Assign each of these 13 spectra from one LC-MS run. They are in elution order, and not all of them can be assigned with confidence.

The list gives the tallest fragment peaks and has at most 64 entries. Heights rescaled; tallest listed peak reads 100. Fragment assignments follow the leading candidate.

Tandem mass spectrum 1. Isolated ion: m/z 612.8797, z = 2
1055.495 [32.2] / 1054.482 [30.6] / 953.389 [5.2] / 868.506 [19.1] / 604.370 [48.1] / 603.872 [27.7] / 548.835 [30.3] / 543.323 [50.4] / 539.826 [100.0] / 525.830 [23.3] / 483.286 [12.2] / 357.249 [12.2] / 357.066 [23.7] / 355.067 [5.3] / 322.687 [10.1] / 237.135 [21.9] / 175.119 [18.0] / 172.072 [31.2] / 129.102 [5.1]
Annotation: no assignments
Best match: unidentified

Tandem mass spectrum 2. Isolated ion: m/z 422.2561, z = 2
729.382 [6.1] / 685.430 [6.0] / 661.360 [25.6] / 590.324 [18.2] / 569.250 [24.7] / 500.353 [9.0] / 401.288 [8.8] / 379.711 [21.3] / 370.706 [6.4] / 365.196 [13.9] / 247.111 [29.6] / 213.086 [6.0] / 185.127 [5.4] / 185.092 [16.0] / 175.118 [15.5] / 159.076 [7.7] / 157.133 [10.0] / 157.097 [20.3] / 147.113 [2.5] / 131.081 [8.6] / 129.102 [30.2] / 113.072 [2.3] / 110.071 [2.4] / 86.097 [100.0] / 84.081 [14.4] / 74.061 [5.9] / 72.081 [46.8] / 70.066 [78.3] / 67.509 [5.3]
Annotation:
ion	m/z
imm(V)	72.08
imm(T)	74.06
imm(L/I)	86.10
a2	131.08
b2	159.08
y1	175.12
y3	401.29
y4	500.35
y6	685.43
Best match: GTGQVILR 0.70

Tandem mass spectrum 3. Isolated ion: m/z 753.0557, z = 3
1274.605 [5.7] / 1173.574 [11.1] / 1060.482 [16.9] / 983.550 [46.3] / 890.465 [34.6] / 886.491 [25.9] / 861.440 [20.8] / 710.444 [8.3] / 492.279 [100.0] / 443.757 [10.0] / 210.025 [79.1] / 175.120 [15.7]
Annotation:
ion	m/z
y8²⁺	443.76
y9²⁺	492.28
y8	886.49
y9	983.55
b9	1060.48
b10	1173.57
b11	1274.61
Best match: SEQDLKETEITPPSGEKLQK 0.60

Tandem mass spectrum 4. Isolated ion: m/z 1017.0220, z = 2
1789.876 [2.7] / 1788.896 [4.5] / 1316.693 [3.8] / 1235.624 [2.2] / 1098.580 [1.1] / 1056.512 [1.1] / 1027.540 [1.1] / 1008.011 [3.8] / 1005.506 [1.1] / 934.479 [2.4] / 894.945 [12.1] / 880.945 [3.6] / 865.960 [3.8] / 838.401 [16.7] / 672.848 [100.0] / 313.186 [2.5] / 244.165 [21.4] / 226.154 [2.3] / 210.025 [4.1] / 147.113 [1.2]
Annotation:
ion	m/z
y1	147.11
y2-H2O	226.15
y2	244.17
b4	313.19
b17²⁺	838.40
b18²⁺	894.95
b9	934.48
b10	1005.51
parent-NH3²⁺	1008.01
y10	1027.54
y11	1098.58
y12	1235.62
b18	1788.90
Best match: AAGLLNEQHAGHSFGANIPK with an M+1 precursor 0.90
Calculated monoisotopic mass: 2031.0286 Da
Residues the ladder does not order: A1-L4, L5-Q8, G11-N17

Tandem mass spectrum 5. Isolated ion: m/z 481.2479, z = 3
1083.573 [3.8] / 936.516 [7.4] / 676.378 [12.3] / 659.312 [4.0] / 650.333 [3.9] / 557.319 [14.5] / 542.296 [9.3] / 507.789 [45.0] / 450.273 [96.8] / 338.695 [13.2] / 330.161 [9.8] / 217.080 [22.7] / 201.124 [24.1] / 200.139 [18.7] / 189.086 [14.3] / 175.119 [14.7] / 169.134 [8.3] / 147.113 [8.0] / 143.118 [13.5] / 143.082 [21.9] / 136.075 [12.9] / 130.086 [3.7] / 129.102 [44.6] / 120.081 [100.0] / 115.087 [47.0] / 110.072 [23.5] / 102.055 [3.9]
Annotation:
ion	m/z
imm(E)	102.06
a2	115.09
imm(F)	120.08
y1-H2O	129.10
y1-NH3	130.09
b2	143.08
y1	147.11
y9²⁺	542.30
y11²⁺	650.33
y8	936.52
Best match: AASEFDQSALFKK 0.90
Calculated monoisotopic mass: 1440.7249 Da
Precursor mass error: -2.1 ppm
Source protein: Uricase/urate oxidase (puuD, Q88IA0)
Residues the ladder does not order: S3-E4, D6-K12

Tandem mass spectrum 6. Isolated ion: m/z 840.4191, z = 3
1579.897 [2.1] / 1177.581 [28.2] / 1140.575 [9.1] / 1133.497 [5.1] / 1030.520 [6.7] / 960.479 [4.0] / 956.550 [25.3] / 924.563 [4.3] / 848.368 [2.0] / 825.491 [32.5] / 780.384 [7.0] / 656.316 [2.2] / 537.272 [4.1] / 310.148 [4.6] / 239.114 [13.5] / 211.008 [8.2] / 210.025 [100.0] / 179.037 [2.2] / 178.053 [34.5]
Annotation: no assignments
Best match: unassigned

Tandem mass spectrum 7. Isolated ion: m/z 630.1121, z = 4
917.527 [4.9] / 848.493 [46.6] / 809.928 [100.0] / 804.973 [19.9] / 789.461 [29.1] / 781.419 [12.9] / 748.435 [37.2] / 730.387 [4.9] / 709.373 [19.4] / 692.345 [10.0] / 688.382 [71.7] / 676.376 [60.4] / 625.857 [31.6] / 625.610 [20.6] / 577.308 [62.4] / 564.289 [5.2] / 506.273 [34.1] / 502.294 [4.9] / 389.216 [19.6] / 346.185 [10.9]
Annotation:
ion	m/z
b6-H2O²⁺	346.19
y3	389.22
y4	502.29
b5-NH3	564.29
parent-H2O⁴⁺	625.61
parent-NH3⁴⁺	625.86
b6-NH3	692.35
b6	709.37
y14²⁺	748.44
y15²⁺	804.97
y16²⁺	848.49
Best match: QARPQQLSIAIRPLGEASVINQK 0.90
Calculated monoisotopic mass: 2516.4187 Da
Precursor mass error: +0.2 ppm
Source protein: DUF4917 domain-containing protein (PP_1406, Q88N10)
Residues the ladder does not order: Q1-Q6, A10-V19, N21-K23

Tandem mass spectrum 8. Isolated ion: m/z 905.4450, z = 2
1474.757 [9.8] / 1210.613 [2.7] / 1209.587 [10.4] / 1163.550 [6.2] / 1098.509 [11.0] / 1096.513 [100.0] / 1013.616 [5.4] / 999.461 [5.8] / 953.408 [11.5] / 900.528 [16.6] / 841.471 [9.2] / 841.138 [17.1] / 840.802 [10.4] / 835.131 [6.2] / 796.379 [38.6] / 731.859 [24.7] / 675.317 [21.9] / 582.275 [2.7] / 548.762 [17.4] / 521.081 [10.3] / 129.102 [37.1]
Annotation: no assignments
Best match: no confident match

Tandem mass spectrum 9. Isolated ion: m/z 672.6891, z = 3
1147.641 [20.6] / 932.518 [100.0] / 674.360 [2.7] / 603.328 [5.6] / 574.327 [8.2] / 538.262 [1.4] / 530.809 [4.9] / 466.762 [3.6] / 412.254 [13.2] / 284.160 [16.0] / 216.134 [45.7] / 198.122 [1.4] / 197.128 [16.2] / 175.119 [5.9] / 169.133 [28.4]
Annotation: no assignments
Best match: no reliable match

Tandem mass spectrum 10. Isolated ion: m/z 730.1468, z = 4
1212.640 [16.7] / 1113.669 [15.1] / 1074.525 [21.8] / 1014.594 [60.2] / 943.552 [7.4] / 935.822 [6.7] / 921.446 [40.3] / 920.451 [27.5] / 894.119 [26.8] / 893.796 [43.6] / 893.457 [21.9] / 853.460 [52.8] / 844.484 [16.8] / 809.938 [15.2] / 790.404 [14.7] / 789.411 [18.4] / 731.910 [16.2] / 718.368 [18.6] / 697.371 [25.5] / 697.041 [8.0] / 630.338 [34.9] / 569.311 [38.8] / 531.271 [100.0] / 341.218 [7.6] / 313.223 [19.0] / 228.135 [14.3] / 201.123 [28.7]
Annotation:
ion	m/z
b2	201.12
internal-GAIV	341.22
y16³⁺	569.31
y8	844.48
y16²⁺	853.46
y9	943.55
y10	1014.59
y11	1113.67
b11	1212.64
Best match: ISLGIKQLEDDPFSNFVAVNDKGAIVK 0.60

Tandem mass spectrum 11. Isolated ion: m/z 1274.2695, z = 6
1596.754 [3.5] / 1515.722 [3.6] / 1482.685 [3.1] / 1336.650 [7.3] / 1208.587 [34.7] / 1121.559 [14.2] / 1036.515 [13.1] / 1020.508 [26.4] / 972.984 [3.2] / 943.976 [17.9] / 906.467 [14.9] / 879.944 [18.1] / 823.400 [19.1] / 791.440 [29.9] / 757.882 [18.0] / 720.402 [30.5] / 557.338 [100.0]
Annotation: no assignments
Best match: no confident match

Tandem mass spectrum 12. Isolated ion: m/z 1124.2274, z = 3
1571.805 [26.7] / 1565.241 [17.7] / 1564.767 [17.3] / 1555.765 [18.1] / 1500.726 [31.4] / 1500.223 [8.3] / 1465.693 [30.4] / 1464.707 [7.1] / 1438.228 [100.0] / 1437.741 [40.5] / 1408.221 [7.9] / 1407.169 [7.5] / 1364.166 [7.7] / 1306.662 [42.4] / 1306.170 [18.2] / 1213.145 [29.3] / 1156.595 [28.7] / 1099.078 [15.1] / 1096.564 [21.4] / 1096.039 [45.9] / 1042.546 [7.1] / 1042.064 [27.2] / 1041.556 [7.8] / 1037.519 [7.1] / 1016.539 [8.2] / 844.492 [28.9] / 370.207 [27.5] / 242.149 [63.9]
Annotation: no assignments
Best match: no confident match

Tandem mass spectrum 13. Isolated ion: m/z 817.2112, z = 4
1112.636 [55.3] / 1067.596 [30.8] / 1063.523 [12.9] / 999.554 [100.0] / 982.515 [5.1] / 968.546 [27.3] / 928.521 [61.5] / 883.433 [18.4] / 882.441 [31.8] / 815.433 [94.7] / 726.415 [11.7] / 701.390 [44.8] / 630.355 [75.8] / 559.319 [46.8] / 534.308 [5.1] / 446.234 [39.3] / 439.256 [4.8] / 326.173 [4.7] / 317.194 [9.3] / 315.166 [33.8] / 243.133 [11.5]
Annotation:
ion	m/z
internal-LE	243.13
b3	315.17
y3	317.19
y4	446.23
y5	559.32
y6	630.36
y7	701.39
b7	726.42
y8	815.43
y9	928.52
b9	968.55
y10-NH3	982.52
y10	999.55
b10	1067.60
y11	1112.64
Best match: TVNIGQILEVITSISQQTNLLALNAAIEAAR with an M+1 precursor 0.90
Calculated monoisotopic mass: 3263.8089 Da
Residues the ladder does not order: T1-N3, I4-I7, L8-E9, I11-L20, A29-R31

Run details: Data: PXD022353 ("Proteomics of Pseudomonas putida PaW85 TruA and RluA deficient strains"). The sample material stems from Pseudomonas putida KT2440. Experimental condition: strain: PaW85 (KT2440 isogenic); material: whole cells; genotype: rluA deletion; medium: M9 glucose + casamino acids; time: mid-log phase. The proteins underwent trypsin digestion. Run on LTQ Orbitrap XL.